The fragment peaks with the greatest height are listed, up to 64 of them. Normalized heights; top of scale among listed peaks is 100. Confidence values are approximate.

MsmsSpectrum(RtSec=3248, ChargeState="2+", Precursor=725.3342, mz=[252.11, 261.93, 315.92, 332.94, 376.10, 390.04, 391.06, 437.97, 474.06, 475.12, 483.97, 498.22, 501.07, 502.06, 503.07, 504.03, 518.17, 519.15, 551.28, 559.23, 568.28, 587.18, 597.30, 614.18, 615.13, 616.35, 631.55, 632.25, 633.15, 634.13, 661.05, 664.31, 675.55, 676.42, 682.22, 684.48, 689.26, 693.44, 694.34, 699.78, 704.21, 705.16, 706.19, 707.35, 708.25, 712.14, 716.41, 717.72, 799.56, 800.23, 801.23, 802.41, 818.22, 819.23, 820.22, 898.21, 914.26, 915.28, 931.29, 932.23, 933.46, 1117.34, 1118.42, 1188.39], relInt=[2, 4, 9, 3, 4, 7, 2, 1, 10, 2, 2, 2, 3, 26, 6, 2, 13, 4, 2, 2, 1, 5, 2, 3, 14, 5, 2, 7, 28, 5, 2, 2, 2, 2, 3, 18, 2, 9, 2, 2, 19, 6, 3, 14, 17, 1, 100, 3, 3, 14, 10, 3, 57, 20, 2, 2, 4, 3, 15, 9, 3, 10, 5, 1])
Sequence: QGM[+15.9949]WLNADQQSR
Conf.: confident
Precursor error: +5.0 ppm
Matched intensity: 69%
Bond coverage: 8 of 11
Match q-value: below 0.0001
Protein match: Aerobic glycerol-3-phosphate dehydrogenase (glpD, P13035)
Residues: 473-484
Taxon: Escherichia coli
Observed mass: 1448.654 Da
Order not shown by the fragments: Q1-M3, S11-R12
Peak annotations: 261.93 y2 | 315.92 b3-NH3 | 332.94 b3 | 390.04 y3 | 391.06 y3+i | 502.06 b4-NH3 | 503.07 b4-NH3+i | 518.17 y4 | 559.23 y9^2 | 614.18 b5-H2O | 615.13 b5-NH3 or y5-H2O | 632.25 b5 | 633.15 y5 | 634.13 y5+i | 704.21 y6 | 705.16 y6+i | 716.41 prec-H2O^2 | 800.23 b7-NH3 or y7-H2O | 818.22 y7 | 819.23 y7+i | 931.29 y8 | 1117.34 y9 | 1118.42 y9+i | 1188.39 b10

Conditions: The material is from Escherichia coli. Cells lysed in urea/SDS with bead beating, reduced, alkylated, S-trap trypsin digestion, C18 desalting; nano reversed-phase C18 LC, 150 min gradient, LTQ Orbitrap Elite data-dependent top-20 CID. Experimental condition: material: cells. The peptides result from digestion with trypsin. Measured on LTQ Orbitrap Elite (CID). MS2 resolution: low (0.5 m/z tolerance).